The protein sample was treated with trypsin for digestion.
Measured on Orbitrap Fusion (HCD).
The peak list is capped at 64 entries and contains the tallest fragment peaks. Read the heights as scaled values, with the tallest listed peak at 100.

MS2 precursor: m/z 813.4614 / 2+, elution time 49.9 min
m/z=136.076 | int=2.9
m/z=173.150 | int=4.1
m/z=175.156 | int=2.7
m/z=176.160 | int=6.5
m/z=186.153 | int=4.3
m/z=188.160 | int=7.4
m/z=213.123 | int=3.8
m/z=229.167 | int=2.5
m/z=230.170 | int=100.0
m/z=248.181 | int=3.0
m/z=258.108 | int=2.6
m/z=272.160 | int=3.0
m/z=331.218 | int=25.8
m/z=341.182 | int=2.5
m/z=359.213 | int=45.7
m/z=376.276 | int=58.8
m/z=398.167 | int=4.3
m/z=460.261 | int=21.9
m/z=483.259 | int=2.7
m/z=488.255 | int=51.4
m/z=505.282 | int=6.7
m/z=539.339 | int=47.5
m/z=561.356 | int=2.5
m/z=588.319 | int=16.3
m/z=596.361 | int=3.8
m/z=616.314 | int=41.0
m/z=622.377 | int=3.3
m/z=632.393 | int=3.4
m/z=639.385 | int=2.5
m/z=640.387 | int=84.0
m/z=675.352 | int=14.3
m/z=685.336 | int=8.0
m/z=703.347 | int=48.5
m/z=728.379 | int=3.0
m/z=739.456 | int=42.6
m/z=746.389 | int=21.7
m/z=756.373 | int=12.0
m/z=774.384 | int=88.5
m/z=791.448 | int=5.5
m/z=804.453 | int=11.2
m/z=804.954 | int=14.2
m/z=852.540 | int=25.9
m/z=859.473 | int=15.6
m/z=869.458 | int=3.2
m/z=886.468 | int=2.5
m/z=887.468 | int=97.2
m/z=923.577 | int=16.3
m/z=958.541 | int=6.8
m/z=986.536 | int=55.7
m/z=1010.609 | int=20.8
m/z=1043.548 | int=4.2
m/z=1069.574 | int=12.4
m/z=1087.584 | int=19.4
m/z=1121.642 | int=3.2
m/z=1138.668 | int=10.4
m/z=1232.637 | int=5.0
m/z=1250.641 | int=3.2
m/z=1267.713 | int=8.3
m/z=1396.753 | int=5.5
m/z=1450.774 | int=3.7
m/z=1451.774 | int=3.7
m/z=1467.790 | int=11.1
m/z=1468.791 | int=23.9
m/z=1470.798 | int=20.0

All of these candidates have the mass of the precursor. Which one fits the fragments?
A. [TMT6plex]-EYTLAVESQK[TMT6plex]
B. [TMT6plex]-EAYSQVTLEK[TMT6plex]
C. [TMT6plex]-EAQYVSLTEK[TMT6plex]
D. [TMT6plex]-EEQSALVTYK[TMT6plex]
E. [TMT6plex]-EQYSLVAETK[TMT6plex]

It is D, [TMT6plex]-EEQSALVTYK[TMT6plex]. The matched b and y ions number 4 for A, 4 for B, 4 for C, 18 for D and 4 for E.

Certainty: 0.99
Peak identities:
376.276 y1
539.339 y2
640.387 y3
739.456 y4
852.540 y5
923.577 y6
1010.609 y7
1138.668 y8
1267.713 y9
359.213 b1
488.255 b2
616.314 b3
703.347 b4
774.384 b5
887.468 b6
986.536 b7
1087.584 b8
1250.641 b9
622.377 y3-H2O
1121.642 y8-NH3
685.336 b4-H2O
756.373 b5-H2O
869.458 b6-H2O
1069.574 b8-H2O
1232.637 b9-H2O
331.218 a1
460.261 a2
588.319 a3
675.352 a4
746.389 a5
859.473 a6
958.541 a7
804.453 precursor-H2O(2+)
804.954 precursor-NH3(2+)
258.108 EQ internal
272.160 SAL internal
136.076 Y immonium
230.170 cleaved tag